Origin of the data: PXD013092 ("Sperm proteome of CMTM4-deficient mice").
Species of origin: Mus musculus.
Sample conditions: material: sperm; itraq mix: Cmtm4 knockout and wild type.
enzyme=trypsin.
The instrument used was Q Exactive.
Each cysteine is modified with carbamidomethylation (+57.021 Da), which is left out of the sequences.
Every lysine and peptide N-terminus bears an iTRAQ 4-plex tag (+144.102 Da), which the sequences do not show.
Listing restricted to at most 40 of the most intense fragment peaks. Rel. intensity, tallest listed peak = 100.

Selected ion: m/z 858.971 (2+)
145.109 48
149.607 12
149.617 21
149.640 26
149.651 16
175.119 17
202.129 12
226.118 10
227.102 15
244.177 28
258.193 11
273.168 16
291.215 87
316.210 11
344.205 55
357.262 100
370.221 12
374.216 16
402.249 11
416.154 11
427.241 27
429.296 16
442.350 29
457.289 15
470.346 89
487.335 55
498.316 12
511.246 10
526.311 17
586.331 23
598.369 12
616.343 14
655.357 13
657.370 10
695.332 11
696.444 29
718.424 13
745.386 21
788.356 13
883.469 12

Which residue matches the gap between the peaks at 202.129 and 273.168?
Taking the difference yields 71.039, in agreement with alanine (A), residue mass 71.037.

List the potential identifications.
#1 GAAIEALNDGELQK - 99%

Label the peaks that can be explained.
whole tag (145.109), b1 (202.129), b2 (273.168), y1 (291.215), a3 (316.210), b3 (344.205), y2-NH3 (402.249), a4 (429.296), b4 (457.289), b5 (586.331), b6 (657.370), y5 (718.424)